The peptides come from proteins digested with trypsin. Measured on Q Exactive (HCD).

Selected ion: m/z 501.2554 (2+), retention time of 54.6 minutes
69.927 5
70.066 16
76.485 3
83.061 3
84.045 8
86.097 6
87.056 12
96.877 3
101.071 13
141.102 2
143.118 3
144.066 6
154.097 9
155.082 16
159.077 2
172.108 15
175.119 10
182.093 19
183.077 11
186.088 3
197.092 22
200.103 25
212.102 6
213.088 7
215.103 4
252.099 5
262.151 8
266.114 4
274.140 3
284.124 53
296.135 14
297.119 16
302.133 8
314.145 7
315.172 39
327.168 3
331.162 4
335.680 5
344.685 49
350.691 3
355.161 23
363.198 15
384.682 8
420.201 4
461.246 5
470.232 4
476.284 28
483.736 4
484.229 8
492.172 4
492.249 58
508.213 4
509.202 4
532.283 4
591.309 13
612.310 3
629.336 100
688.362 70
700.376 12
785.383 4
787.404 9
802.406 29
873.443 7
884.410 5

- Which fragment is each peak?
  175.119,y1 +R
461.246,y4 +SAQ
532.283,y5 +A
629.336,y6 +P
315.172,y6++
700.376,y7 +A
350.691,y7++
787.404,y8 +S
144.066,b1 +[Acetyl]-T
215.103,b2 +A
302.133,b3 +S
612.310,y6-NH3
197.092,b2-H2O
284.124,b3-H2O
355.161,b4-H2O
274.140,a3
492.249,parent-H2O++
159.077,internal-AS
327.168,internal-ASAP
70.066,immonium P
84.045,immonium Q-NH3
101.071,immonium Q

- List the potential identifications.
  [Acetyl]-TASAPASAQR
Probability correct: 98%
Probably mixed in: QANPDLTSR [z=2] - b2 200.103, y2 262.151, b3 314.145, y3 363.198, y4 476.284, y5 591.309, y6 688.362, y7 802.406, y8 873.443